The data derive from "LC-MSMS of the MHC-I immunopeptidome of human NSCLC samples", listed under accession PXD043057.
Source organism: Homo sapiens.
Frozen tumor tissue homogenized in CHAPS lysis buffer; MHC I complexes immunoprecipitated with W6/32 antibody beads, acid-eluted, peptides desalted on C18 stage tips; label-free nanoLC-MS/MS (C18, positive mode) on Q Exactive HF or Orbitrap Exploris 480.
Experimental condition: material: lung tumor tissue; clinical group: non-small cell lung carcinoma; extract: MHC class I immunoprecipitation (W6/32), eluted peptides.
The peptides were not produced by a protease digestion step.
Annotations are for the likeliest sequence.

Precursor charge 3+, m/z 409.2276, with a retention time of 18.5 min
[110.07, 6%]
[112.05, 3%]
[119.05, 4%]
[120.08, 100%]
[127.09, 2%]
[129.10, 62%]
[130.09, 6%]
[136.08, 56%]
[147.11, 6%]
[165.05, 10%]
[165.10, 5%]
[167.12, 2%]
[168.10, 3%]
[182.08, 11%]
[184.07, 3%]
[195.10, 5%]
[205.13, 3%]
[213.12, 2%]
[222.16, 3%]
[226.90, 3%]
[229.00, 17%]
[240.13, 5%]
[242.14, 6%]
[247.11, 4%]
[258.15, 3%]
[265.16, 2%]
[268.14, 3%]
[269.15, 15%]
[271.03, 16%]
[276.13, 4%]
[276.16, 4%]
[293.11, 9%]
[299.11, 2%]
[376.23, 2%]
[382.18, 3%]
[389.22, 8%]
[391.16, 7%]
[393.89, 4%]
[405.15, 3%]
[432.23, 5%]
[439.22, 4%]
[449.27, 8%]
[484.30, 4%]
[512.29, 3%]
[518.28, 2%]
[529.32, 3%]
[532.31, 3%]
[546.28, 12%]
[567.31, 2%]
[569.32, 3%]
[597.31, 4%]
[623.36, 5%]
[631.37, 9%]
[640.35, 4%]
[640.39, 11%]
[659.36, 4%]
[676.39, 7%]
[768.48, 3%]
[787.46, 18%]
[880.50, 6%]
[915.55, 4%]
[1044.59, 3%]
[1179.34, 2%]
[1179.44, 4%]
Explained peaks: y1 = 182.08 | y3 = 439.22 | y4 = 567.31 | b2 = 276.13 | b3 = 432.23 | b4 = 546.28 | b5 = 659.36 | b6 = 787.46 | b7 = 915.55 | b8 = 1044.59 | y2-H2O = 293.11 | a4 = 518.28 | a5 = 631.37 | KE-H2O internal = 240.13 | KE internal = 258.15 | QRNI internal = 512.29 | imm(F) = 120.08 | imm(Y) = 136.08
Interpretation: FQRNIKKEY
ID confidence: 0.99
Backbone bonds with an ion: 7 of 8 | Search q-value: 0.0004 | Protein: Mismatch repair endonuclease PMS2 (PMS2, P54278) | Precursor neutral mass: 1224.661 Da